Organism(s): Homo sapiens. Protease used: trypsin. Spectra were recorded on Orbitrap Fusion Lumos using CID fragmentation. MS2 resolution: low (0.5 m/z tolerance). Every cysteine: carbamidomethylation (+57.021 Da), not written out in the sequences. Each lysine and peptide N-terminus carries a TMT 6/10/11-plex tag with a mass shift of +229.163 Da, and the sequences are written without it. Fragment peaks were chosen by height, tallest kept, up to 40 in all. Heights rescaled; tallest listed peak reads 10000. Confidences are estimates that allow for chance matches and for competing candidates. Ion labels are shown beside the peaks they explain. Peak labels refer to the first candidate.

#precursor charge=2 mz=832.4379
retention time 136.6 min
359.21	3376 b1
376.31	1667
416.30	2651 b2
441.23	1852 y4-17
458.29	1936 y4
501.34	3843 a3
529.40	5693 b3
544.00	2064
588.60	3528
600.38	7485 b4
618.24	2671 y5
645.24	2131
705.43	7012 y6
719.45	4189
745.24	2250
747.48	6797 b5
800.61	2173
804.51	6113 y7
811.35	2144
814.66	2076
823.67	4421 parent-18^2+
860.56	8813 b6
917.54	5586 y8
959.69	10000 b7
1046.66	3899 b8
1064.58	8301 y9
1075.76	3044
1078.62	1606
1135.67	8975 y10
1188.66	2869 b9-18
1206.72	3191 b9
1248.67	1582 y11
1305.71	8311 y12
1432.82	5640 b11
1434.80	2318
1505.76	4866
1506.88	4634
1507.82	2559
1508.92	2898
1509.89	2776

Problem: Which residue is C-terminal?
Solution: Arginine (R)

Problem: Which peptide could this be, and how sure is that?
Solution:
#1 EGLAFLVSCPEGR (very strong)

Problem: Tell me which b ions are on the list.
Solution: b1, b2, b3, b4, b5, b6, b7, b8, b9 and b11.

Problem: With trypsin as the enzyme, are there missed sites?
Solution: None.

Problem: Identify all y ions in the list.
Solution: y4, y5, y6, y7, y8, y9, y10, y11 and y12.